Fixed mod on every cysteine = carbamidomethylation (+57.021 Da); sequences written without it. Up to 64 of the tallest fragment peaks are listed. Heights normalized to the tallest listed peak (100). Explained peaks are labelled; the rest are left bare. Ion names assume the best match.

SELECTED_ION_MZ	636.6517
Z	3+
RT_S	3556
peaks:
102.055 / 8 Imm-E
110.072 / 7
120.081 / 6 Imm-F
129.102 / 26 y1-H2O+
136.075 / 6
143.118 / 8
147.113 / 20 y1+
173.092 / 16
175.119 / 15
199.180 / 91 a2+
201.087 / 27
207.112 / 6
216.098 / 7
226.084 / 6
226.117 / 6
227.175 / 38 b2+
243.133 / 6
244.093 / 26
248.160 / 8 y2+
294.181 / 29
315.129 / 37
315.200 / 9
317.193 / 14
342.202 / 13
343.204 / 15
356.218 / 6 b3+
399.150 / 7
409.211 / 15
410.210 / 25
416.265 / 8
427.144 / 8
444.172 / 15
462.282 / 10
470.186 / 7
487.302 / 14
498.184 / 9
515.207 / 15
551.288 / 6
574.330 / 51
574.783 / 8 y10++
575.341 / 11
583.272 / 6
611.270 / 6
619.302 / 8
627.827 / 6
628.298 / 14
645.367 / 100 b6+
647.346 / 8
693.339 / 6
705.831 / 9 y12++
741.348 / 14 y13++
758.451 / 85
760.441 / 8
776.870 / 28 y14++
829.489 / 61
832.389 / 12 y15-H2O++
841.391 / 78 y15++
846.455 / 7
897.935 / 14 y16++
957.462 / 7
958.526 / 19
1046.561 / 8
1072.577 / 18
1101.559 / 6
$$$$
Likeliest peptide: IIEAAFDNRDNVNTSTK
ID confidence: 0.99
Could also be: none in contention
Mods: none
Calculated monoisotopic mass: 1906.9385 Da
Precursor error: -2.7 ppm
Order not fixed by the main ion series: N8-S15
Probable second peptide in the scan: AENEALASAVAAR, 2+, precursor 636.83. Ions: y1+ 175.119, b2+ 201.087, b3+ 315.129, y3+ 317.193, b4+ 444.172, b5+ 515.207, y6+ 574.330, y8+ 758.451, y9+ 829.489, y10+ 958.526, y11+ 1072.577

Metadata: Enzyme: trypsin. Measured on Orbitrap Exploris 480 (HCD).